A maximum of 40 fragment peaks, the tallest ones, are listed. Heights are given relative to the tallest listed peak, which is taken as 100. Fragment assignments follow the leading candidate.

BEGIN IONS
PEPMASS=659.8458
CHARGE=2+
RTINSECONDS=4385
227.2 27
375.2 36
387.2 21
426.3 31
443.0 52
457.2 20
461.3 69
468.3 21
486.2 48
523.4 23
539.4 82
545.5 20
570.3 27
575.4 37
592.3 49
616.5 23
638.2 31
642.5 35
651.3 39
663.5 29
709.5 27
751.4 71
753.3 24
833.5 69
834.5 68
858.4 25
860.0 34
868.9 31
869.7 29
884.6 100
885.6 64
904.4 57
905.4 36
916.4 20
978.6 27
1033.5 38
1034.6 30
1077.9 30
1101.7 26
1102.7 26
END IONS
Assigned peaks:
y4 461.3
y5 +M 592.3
y6 +A 663.5
y8 +GI 833.5
y9 +A 904.4
y10 +E 1033.5
b5 486.2
b9 858.4
b11 +GW 1101.7
b5-H2O 468.3
b8-H2O 709.5
y3-NH3 or a4 387.2
parent-H2O++ 651.3
y9 iso1 905.4
y10 iso1 1034.6
Peptide candidates:
1. VSVEAGIAMGWAK [confident, 99%]
Mods: none
Formula: C59H95N15O17S
Theoretical neutral mass: 1317.6751 Da
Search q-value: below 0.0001
Protein match: Transketolase (L860_08060, A0A9X5LSZ4)
Residues: 631-643
Protein's organism: Cutibacterium granulosum
Measured neutral mass: 1317.677 Da

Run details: Derived from Cutibacterium granulosum DSM 20700. Cleaved with trypsin. Instrument: Orbitrap Fusion Lumos, CID. Fragment m/z values are accurate only to about 0.5.